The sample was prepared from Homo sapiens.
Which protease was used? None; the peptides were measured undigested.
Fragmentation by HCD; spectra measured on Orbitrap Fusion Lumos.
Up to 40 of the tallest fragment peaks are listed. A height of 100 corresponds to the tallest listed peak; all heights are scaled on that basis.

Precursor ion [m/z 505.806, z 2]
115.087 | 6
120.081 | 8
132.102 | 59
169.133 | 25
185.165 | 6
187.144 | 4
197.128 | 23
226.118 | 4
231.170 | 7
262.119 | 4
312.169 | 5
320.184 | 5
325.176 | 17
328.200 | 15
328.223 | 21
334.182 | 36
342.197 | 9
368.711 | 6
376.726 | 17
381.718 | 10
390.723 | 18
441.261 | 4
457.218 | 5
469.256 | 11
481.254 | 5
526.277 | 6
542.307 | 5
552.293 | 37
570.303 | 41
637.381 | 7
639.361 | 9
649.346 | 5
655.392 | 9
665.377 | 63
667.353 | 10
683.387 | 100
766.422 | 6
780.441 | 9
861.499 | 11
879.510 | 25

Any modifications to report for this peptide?
None to report.

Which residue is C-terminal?
That is leucine or isoleucine (L/I).

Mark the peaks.
132.10 → y1 +I
231.17 → y2 +V
328.22 → y3 +P
469.26 → b4
570.30 → b5 +T
683.39 → b6 +I
342.20 → b6^2
780.44 → b7 +P
390.72 → b7^2
879.51 → b8 +V
552.29 → b5-18
665.38 → b6-18
381.72 → b7-18^2
861.50 → b8-18
441.26 → a4
542.31 → a5
655.39 → a6
169.13 → internal PV-28
197.13 → internal PV
457.22 → internal AFHT
120.08 → imm(F)

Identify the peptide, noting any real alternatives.
IAFHTIPVI (99%)

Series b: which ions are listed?
b4, b5, b6, b7 and b8.

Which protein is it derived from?
All-trans-retinol 13,14-reductase (RETSAT, Q6NUM9), residues 299 to 307.

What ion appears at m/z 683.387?
m/z 683.387 corresponds to b6, i.e. the first 6 residues (IAFHTI), charge 1+.